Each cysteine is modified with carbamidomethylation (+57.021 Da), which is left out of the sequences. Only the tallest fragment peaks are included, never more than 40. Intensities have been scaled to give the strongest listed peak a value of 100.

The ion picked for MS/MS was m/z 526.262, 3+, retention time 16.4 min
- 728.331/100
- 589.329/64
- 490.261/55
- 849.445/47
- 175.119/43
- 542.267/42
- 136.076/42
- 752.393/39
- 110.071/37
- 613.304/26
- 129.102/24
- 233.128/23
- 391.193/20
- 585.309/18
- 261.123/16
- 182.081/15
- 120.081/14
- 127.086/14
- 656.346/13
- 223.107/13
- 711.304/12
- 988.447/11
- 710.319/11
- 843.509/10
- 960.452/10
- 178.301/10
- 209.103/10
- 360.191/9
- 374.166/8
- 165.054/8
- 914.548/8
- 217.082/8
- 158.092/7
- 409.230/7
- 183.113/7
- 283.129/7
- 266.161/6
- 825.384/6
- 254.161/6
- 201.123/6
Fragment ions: 136.076 = immonium Y | 158.092 = y1-NH3 | 175.119 = y1 | 217.082 = internal-SE | 233.128 = internal-PY-CO | 254.161 = b2 | 261.123 = internal-PY | 360.191 = internal-PYV | 374.166 = y3-NH3 | 391.193 = y3 | 490.261 = y4 | 542.267 = b5 | 585.309 = a6 | 589.329 = y5 | 613.304 = b6 | 710.319 = b7-H2O | 711.304 = b7-NH3 | 728.331 = b7 | 752.393 = y6 | 825.384 = b8 | 849.445 = y7 | 960.452 = a9 | 988.447 = b9
Leading candidate: RPSSNADPYVVSER 99%
Mods: none | Matched intensity: 75% | Source protein: Glutamine synthetase (O3P69_012085, A0AAW0TCJ6) | Residues: 481-494 | Measured neutral mass: 1575.764 Da | Order not fixed by the main ion series: R1-P2, S3-N5, S12-E13

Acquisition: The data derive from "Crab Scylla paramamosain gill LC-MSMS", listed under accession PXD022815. Origin (species): Scylla paramamosain. Digested with trypsin. The spectra come from Orbitrap Fusion Lumos, and fragmentation was by HCD.